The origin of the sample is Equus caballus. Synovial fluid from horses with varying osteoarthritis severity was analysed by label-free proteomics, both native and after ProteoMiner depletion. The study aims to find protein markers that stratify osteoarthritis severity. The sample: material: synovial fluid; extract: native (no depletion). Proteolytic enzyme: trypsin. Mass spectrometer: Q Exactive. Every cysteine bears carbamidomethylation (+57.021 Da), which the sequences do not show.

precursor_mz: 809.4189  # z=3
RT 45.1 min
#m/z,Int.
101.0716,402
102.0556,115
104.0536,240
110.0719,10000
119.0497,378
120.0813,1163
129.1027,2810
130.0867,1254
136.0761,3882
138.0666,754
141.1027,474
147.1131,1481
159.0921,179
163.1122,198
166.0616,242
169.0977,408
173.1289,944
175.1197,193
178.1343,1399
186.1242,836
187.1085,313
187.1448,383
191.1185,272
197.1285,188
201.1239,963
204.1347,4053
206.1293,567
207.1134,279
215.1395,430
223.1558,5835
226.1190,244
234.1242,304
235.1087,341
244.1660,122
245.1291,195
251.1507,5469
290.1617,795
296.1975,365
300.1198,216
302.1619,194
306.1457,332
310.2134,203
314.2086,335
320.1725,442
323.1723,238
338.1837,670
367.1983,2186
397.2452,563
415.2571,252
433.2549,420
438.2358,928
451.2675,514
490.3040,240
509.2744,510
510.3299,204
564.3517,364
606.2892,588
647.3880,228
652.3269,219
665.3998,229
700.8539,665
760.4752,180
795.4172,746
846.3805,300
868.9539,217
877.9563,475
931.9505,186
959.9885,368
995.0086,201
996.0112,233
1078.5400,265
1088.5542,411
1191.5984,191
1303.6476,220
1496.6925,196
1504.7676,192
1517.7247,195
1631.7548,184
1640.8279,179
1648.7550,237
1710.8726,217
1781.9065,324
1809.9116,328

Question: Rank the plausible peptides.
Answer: HLSLLTIMSNRLCSQYAAYGK [0.99]

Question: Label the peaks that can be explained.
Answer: 101.0716 -> imm(Q) | 104.0536 -> imm(M) | 110.0719 -> imm(H) | 129.1027 -> y1-18 | 130.0867 -> y1-17 | 136.0761 -> imm(Y) | 147.1131 -> y1 | 173.1289 -> LS-28 internal | 186.1242 -> y2-18 | 187.1085 -> y2-17 | 187.1448 -> LT-28 internal | 197.1285 -> LT-18 internal | 201.1239 -> LS internal | 204.1347 -> y2 | 207.1134 -> YA-28 internal | 215.1395 -> LT internal | 223.1558 -> a2 | 235.1087 -> YA internal | 251.1507 -> b2 | 296.1975 -> LSL-18 internal | 306.1457 -> YAA internal | 314.2086 -> LSL internal | 320.1725 -> b3-18 | 338.1837 -> b3 | 367.1983 -> y3 | 415.2571 -> SLLT internal | 433.2549 -> b4-18 | 438.2358 -> y4 | 451.2675 -> b4 | 509.2744 -> y5 | 564.3517 -> b5 | 647.3880 -> b6-18 | 665.3998 -> b6 | 760.4752 -> b7-18 | 868.9539 -> b15-18(2+) | 877.9563 -> b15(2+) | 931.9505 -> y16(2+) | 995.0086 -> b17(2+) | 1088.5542 -> y19(2+) | 1517.7247 -> y13 | 1648.7550 -> y14

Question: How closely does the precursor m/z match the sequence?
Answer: m/z (calc) = 809.4155; error = +4.2 ppm.